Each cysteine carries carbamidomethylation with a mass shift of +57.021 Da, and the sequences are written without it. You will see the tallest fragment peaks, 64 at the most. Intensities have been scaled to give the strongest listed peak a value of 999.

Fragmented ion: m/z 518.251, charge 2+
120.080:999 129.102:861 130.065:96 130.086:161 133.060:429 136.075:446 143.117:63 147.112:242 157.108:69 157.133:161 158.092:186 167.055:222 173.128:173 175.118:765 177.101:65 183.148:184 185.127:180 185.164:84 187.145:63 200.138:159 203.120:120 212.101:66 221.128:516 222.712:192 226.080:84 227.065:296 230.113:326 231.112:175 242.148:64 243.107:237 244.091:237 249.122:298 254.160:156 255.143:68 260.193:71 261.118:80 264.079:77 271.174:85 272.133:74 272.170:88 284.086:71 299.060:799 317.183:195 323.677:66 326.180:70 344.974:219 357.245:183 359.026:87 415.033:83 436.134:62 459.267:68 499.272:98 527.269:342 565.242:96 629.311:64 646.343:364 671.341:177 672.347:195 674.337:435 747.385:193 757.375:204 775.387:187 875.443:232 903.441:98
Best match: RPSWFTQN - high
Chemical formula: C47H66N14O13
Calculated mass: 1034.4934 Da
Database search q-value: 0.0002
Protein: Large ribosomal subunit protein bL32m (Mrpl32, Q9DCI9)
What each peak is:
y1 133.060
y2 261.118
b2 254.160
b4 527.269
b5 674.337
b6 775.387
b7 903.441
y2-H2O 243.107
y2-NH3 244.091
b6-H2O 757.375
a4 499.272
a5 646.343
a6 747.385
a7 875.443
immonium F 120.080

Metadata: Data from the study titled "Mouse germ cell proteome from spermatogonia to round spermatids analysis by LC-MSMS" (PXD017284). The sample analysed here came from Mus musculus. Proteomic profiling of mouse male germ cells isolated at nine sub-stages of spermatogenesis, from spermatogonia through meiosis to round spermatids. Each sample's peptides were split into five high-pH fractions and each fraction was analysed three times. Sample conditions: material: male germ cells; fraction: fraction 5. The proteins had been digested by trypsin. Fragment spectra were generated by HCD and measured on Q Exactive HF.